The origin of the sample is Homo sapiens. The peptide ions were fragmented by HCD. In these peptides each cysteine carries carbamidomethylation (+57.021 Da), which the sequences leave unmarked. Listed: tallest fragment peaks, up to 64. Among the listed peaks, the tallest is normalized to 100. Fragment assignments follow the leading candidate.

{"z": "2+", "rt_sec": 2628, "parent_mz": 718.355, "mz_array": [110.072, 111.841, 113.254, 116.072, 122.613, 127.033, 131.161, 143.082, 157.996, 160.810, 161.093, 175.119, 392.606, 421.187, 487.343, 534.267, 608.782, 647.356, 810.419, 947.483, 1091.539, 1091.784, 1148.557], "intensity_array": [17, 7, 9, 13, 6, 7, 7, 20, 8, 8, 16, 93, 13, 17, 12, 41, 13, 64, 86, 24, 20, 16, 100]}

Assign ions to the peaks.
[(175.119, "y1 +R"), (421.187, "y3 +MD"), (534.267, "y4 +L"), (647.356, "y5 +L"), (810.419, "y6 +Y"), (947.483, "y7 +H"), (1091.539, "y9 +GS"), (1148.557, "y10 +G"), (161.093, "a2"), (110.072, "imm H")]

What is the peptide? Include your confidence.
STVGGSHYLLMDR 99%

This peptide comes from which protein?
UDP-glucuronosyltransferase 3A2 (UGT3A2, Q3SY77), residues 29 to 41.

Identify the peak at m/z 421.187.
It is y3 at m/z 421.187: the last 3 residues (MDR), charge 1+.